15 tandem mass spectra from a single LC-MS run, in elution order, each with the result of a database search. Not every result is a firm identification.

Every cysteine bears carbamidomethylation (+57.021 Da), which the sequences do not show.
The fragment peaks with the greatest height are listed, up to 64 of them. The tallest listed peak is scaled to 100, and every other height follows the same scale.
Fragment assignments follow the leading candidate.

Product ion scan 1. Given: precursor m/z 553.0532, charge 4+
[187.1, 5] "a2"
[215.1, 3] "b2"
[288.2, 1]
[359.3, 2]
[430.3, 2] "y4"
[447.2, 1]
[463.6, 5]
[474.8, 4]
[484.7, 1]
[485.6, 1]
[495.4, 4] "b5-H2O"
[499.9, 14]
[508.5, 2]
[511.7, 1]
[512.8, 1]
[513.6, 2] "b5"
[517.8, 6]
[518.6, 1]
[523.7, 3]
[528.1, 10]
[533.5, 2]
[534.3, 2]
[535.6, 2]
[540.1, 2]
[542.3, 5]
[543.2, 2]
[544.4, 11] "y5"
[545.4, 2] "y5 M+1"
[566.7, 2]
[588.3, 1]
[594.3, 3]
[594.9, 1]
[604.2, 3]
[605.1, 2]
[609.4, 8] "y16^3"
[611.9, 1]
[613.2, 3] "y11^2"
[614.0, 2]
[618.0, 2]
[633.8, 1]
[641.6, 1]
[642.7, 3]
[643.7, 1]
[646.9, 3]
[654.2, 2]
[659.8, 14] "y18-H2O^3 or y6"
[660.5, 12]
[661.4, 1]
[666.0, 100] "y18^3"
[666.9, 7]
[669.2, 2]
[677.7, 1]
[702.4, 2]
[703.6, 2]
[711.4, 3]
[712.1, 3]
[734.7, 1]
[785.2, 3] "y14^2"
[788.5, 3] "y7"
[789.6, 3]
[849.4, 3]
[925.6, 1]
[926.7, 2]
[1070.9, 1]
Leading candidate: TLGLKKTNQ[+0.9840]TVVHEDNAAIR (40%); TLGLKKTN[+0.9840]QTVVHEDNAAIR (20%); TLGLKKTNQTVVHEDN[+0.9840]AAIR (15%); TLGLKKTNQTVVHEDNAAIR picked at isotope +1 (10%)
Precursor neutral mass: 2208.184 Da

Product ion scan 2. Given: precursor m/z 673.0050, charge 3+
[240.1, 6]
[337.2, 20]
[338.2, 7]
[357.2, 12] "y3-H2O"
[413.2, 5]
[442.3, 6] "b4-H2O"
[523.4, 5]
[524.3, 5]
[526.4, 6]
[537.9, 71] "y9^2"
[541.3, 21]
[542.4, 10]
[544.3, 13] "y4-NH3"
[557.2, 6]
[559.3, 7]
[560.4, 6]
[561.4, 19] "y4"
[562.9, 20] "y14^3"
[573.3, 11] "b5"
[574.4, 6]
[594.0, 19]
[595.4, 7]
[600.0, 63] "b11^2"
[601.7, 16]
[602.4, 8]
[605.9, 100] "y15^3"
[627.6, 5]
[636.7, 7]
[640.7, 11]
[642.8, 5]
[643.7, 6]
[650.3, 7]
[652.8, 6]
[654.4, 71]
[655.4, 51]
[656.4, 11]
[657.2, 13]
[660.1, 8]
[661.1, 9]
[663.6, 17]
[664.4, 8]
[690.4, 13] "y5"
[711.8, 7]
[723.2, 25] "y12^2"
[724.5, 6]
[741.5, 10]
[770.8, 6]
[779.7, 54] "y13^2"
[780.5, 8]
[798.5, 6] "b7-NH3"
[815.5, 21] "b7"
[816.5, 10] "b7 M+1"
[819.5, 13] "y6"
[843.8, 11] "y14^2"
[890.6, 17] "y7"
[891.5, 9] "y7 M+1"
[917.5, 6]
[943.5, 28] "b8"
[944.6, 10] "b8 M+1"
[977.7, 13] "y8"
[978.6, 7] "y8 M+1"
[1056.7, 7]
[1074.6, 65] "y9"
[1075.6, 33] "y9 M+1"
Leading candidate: SDEKLNQKPSAEEWSIR (99%)
Formula: C86H137N25O31; Cleavages seen: 11 of 16; Precursor neutral mass: 2015.993 Da; Stretches of unproven order: S1-D2, N6-Q7, W14-R17

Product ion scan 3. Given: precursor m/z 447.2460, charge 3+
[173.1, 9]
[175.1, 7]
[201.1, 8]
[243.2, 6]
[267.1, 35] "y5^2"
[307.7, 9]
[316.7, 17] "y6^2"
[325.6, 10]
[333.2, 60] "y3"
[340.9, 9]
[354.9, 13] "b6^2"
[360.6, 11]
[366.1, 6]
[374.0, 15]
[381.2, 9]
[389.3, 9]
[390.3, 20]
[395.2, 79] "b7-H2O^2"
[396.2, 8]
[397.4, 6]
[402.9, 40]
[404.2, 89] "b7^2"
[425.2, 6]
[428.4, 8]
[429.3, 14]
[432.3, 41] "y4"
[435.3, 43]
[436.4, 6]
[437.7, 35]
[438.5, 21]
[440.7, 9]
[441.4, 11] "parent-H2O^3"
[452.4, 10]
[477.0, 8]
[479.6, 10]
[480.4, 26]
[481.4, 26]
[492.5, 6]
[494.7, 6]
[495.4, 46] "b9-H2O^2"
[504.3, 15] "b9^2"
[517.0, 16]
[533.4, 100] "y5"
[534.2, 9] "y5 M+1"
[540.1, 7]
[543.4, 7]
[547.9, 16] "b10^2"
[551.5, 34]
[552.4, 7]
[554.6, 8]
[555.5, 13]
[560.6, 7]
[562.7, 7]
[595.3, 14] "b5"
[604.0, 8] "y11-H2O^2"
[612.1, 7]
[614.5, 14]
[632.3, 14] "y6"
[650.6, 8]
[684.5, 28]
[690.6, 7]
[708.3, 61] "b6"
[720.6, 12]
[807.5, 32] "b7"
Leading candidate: DSKYTLVTVSAR (99%)
Formula: C58H98N16O20; Cleavages seen: 6 of 11; Precursor neutral mass: 1338.716 Da; Stretches of unproven order: D1-T5, A11-R12

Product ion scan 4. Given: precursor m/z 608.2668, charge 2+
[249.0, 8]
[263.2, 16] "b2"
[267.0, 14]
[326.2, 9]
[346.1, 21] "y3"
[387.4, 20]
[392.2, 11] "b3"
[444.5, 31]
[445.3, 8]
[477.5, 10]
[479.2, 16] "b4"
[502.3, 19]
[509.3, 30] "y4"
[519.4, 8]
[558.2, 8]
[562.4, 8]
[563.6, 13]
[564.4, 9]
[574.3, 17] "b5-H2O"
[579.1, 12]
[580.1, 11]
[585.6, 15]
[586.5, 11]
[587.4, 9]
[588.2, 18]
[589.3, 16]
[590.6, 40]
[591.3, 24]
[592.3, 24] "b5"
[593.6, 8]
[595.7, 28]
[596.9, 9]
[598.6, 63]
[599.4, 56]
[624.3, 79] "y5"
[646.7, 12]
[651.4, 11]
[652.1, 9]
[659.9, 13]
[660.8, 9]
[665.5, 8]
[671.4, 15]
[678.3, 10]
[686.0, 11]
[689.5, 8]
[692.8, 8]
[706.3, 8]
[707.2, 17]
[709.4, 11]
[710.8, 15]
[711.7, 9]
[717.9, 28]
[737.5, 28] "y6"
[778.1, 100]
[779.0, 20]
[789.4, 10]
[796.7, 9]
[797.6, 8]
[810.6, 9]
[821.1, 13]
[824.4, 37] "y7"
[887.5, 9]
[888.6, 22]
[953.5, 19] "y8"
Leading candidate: FDESIDYGNR (99%)
Formula: C52H74N14O20; Cleavages seen: 6 of 9; Precursor neutral mass: 1214.519 Da; Stretches of unproven order: F1-D2, G8-R10

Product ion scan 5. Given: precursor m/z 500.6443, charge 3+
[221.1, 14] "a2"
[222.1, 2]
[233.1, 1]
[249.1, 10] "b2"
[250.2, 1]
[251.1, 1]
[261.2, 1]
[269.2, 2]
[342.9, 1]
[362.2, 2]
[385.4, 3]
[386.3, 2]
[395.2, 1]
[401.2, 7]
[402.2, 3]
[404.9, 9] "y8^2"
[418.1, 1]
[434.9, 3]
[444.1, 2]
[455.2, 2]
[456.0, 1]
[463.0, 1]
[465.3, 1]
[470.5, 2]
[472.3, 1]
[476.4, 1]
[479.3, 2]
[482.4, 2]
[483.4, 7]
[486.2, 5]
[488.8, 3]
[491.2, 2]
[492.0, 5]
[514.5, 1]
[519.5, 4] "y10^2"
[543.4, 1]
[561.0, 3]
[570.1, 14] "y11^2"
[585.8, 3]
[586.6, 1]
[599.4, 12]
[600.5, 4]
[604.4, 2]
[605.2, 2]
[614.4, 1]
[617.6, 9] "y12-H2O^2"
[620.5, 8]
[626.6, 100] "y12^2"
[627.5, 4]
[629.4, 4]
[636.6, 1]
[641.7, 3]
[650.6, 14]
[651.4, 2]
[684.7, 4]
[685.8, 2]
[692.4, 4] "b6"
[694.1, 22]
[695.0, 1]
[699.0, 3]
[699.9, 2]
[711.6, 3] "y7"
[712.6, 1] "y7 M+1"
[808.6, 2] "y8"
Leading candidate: TFITKTPPAAVLLK (99%)
Formula: C72H122N16O18; Cleavages seen: 5 of 13; Precursor neutral mass: 1498.911 Da; Stretches of unproven order: T1-F2, K5-T6, P8-K14

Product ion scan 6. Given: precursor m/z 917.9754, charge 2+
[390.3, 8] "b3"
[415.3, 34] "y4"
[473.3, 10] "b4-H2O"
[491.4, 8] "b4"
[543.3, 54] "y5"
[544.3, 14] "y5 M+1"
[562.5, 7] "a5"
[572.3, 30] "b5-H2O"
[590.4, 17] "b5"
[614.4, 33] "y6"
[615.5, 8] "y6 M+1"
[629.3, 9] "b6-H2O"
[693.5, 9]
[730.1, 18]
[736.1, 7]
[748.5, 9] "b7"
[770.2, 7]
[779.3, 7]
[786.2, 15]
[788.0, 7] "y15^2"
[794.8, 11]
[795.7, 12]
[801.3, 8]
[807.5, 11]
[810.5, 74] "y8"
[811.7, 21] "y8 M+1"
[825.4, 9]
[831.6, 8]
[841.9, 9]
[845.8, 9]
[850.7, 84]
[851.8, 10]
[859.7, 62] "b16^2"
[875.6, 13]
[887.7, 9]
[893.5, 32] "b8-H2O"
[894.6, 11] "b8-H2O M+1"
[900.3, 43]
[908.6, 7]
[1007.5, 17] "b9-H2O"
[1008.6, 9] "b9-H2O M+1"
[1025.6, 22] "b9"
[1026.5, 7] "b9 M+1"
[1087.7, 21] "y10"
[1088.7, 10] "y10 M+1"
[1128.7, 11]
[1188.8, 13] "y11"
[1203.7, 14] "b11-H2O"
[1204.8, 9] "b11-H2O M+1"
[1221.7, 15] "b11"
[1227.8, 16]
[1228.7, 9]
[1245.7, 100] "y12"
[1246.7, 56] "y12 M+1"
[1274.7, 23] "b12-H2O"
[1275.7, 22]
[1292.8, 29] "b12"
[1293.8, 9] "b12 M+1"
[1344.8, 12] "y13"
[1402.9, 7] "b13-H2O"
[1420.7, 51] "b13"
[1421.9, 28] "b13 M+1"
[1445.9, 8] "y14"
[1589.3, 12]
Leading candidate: FIETVGTYNPVAKPAEV (99%)
Formula: C85H131N19O26; Cleavages seen: 11 of 16; Precursor neutral mass: 1833.936 Da; Stretches of unproven order: F1-I2, Y8-N9, P10-V11, P14-E16

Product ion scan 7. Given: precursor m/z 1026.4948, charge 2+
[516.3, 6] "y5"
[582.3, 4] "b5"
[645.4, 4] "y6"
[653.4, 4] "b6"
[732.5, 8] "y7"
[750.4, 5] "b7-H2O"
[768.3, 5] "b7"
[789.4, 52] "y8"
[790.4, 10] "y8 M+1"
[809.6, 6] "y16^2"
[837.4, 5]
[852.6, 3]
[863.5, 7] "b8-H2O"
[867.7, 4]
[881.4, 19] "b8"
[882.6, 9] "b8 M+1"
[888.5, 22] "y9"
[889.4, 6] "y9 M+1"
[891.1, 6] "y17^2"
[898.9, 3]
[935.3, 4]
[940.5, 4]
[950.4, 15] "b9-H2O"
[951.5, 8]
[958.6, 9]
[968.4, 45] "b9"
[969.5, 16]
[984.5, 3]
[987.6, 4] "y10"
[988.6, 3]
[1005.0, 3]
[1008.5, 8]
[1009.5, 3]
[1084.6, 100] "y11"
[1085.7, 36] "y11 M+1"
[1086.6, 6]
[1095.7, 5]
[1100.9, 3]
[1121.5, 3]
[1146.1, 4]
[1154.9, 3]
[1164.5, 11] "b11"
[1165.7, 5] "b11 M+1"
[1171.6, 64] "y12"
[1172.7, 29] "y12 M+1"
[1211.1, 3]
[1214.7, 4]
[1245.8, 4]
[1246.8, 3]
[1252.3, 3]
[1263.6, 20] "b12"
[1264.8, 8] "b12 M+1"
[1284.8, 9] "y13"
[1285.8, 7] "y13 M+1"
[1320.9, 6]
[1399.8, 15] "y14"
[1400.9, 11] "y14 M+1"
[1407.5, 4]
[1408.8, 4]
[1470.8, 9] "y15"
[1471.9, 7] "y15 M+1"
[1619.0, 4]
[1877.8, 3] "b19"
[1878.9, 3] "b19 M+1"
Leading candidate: GDVYFADLSPVVGSEQGGVR (99%)
Formula: C90H138N24O31; Cleavages seen: 14 of 19; Precursor neutral mass: 2050.975 Da; Stretches of unproven order: G1-V3, Q16-V19

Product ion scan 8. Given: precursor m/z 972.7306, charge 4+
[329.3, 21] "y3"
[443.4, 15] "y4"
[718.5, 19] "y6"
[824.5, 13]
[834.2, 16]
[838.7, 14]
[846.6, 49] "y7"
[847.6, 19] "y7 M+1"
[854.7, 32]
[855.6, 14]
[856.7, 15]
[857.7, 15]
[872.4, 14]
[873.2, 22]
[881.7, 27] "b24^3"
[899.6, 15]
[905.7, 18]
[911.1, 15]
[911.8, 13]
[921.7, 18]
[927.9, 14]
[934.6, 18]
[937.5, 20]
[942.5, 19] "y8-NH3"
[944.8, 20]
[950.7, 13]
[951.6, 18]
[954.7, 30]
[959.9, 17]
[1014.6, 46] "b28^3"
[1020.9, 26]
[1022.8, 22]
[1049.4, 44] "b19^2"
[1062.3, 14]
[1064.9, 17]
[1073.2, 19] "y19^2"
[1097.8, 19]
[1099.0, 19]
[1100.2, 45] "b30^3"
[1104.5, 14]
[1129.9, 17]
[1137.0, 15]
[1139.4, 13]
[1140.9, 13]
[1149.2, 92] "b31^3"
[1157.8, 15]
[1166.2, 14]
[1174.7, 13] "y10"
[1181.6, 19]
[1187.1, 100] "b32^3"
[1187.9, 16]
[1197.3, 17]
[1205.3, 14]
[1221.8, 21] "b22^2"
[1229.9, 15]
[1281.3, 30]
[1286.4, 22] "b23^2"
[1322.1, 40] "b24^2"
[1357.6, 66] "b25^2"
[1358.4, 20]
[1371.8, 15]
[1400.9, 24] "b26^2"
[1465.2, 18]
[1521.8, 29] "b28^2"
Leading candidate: LLEDAAADPEKPISEYKLLSEEEAASQIQQFNPGR picked at isotope +1 (80%); LLEDAAADPEKPISEYKLLSEEEAASQ[+0.9840]IQQFNPGR (5%)
Precursor neutral mass: 3886.893 Da (M+1 peak)

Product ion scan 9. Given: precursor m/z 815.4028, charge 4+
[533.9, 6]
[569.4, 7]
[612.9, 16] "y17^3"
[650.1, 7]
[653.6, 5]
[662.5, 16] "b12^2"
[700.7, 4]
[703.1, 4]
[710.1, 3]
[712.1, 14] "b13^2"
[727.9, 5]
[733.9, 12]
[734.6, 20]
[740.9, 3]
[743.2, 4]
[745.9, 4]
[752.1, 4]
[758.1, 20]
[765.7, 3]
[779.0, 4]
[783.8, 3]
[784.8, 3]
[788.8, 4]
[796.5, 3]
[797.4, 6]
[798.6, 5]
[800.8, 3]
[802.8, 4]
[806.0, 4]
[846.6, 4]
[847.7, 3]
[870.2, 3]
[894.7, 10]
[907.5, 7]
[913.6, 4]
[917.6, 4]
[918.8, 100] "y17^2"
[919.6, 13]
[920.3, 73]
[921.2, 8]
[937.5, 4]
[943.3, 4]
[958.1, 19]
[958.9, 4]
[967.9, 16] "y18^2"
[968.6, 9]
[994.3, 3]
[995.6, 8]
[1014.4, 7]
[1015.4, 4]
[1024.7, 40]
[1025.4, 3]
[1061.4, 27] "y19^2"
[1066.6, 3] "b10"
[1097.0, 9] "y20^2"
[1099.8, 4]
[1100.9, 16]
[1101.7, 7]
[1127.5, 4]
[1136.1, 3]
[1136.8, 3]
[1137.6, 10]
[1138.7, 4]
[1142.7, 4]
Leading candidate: HGVDTNDIDVAWVPGAFEIPFAAKKMAETK picked at isotope +1 (35%); HGVDTN[+0.9840]DIDVAWVPGAFEIPFAAKKMAETK (5%)
Precursor neutral mass: 3257.582 Da (M+1 peak)

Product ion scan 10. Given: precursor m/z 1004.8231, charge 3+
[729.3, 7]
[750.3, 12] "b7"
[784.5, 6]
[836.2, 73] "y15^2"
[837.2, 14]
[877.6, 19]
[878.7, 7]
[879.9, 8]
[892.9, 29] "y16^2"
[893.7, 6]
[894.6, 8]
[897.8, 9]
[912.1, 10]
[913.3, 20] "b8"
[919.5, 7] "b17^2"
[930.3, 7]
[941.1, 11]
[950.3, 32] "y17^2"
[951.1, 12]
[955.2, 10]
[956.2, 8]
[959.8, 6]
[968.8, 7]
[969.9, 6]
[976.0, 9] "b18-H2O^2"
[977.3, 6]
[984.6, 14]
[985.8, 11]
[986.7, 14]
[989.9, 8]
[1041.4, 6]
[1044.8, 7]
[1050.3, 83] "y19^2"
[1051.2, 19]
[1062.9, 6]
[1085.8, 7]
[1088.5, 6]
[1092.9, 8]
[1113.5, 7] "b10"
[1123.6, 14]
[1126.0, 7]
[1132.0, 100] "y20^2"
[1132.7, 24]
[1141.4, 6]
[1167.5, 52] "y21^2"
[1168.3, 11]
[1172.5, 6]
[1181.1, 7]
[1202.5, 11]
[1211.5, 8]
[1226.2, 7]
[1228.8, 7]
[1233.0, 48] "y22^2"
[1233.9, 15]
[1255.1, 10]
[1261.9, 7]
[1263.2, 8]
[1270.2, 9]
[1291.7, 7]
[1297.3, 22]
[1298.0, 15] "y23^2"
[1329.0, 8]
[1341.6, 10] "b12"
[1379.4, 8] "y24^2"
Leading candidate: LAAYEMAYAEDIPVNVSMN[+0.9840]EAIELAKR (40%); LAAYEMAYAEDIPVN[+0.9840]VSMNEAIELAKR (35%)
Precursor neutral mass: 3011.447 Da

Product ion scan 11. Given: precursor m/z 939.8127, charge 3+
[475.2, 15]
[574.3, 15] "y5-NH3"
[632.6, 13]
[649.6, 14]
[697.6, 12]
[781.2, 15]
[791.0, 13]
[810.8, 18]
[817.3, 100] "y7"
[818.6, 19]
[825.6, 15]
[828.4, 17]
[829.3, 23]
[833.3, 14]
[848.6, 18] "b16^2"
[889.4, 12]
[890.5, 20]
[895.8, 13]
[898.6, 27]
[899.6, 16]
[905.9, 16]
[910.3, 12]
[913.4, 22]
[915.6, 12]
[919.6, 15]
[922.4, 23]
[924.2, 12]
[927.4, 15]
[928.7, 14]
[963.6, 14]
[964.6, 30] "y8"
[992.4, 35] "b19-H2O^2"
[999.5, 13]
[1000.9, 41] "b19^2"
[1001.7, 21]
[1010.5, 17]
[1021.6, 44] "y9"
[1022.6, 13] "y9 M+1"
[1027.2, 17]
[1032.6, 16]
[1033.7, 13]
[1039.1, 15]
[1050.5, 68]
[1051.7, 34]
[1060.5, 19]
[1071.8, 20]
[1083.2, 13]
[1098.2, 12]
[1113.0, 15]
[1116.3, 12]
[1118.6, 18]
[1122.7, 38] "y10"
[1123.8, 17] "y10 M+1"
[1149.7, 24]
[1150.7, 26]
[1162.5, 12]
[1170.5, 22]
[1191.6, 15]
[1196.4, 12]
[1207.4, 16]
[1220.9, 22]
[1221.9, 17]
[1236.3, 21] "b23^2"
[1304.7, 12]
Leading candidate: KLLQ[+0.9840]EN[+0.9840]GVNVIGISEVTGFPEIMDGR (35%); KLLQEN[+0.9840]GVN[+0.9840]VIGISEVTGFPEIMDGR (30%); KLLQ[+0.9840]ENGVN[+0.9840]VIGISEVTGFPEIMDGR (5%); KLLQENGVDVIGISEVTGFPEIMDGR picked at isotope +1 (5%)
Precursor neutral mass: 2816.416 Da

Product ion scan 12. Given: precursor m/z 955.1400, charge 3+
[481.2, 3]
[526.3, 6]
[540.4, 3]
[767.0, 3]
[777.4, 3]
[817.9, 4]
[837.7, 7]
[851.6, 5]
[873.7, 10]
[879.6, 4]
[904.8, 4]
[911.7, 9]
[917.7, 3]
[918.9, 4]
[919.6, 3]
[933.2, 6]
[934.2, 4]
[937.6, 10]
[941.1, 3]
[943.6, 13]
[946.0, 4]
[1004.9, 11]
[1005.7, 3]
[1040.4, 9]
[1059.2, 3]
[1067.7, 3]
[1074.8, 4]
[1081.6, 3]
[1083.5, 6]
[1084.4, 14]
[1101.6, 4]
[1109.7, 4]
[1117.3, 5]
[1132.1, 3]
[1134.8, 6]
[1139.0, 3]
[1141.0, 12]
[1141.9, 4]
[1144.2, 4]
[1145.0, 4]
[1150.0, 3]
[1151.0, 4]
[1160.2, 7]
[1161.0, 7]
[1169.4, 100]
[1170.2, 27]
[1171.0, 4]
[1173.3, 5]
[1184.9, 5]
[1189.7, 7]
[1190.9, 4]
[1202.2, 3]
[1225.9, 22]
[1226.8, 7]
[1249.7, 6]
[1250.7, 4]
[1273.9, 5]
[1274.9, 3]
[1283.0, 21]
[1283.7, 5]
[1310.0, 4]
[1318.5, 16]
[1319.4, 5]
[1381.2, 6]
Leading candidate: none found
Precursor neutral mass: 2862.398 Da

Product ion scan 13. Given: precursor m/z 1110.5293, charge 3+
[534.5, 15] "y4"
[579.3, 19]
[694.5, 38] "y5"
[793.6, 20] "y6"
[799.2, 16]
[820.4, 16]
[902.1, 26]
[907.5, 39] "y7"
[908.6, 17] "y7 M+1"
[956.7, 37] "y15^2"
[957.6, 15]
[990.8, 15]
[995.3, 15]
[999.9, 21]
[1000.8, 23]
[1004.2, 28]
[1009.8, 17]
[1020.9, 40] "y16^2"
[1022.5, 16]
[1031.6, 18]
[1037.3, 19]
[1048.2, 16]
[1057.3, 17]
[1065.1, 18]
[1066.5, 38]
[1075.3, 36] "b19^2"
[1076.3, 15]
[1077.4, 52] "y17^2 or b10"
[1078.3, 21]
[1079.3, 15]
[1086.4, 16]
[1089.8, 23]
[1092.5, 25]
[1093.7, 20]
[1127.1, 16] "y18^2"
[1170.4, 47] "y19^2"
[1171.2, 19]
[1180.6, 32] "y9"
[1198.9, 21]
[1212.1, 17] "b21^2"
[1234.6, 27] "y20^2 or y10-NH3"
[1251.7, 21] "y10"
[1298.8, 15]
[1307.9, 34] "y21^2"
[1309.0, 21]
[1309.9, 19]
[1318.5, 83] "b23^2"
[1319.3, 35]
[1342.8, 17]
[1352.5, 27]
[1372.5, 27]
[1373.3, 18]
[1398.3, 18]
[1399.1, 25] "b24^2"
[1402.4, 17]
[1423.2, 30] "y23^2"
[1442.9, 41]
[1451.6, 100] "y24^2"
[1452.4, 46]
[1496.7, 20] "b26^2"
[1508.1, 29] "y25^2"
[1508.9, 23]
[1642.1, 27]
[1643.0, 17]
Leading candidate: SNILGTEFQSVLQ[+0.9840]CIRCAACINVCPVYR (50%); SNILGTEFQ[+0.9840]SVLQCIRCAACINVCPVYR (40%)
Precursor neutral mass: 3328.566 Da

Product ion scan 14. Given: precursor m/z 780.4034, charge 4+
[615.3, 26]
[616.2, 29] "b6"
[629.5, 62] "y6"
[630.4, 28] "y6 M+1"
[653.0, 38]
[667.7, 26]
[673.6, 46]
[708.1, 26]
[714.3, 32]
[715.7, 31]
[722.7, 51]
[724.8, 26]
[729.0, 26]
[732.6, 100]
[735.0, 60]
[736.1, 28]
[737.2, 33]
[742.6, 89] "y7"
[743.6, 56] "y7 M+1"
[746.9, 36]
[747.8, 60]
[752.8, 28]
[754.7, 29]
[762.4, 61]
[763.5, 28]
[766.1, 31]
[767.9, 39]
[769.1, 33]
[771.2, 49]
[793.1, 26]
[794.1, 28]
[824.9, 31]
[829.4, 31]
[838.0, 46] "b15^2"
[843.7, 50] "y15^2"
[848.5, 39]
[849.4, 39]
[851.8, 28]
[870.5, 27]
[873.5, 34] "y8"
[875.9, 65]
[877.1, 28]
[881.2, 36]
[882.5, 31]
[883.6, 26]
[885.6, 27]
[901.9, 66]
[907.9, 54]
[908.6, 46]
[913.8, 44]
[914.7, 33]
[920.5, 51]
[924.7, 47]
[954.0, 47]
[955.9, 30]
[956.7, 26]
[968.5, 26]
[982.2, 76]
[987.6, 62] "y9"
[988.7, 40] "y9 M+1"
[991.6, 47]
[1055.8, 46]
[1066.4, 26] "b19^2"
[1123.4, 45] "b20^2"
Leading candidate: SSPNTETLTQMIEEISQKLNMLNVGVIK picked at isotope +1 (30%); SSPNTETLTQMIEEISQKLN[+0.9840]MLNVGVIK (25%); SSPN[+0.9840]TETLTQMIEEISQKLNMLNVGVIK (10%); SSPNTETLTQ[+0.9840]MIEEISQKLNMLNVGVIK (5%)
Precursor neutral mass: 3117.584 Da (M+1 peak)

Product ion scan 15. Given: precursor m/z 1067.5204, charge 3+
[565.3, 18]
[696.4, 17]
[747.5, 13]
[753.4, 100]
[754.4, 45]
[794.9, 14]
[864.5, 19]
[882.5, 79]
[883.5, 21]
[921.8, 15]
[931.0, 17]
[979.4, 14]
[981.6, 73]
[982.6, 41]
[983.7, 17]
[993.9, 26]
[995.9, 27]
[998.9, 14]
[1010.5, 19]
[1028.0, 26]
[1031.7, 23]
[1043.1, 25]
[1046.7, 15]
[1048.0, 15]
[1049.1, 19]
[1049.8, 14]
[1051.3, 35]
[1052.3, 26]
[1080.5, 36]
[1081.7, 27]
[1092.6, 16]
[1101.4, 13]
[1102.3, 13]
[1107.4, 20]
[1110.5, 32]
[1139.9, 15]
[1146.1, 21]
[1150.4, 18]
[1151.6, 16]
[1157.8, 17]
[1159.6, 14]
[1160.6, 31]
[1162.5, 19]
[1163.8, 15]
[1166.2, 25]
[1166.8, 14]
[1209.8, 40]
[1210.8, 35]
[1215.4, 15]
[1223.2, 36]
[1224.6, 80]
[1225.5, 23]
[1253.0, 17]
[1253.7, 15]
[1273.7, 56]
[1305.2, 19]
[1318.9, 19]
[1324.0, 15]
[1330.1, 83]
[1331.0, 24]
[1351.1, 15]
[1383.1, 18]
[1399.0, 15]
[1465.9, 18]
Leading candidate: no peptide assigned
Precursor neutral mass: 3199.539 Da

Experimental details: The material is from Bacillus subtilis subsp. subtilis str. 168. Conditions of this sample: strain: 168 trp+; material: cells (intracellular proteins); extract: Arg-C digest; method: LTQ Orbitrap Elite, CID. These are CID spectra. Expect fragment mass errors of up to 0.5 m/z.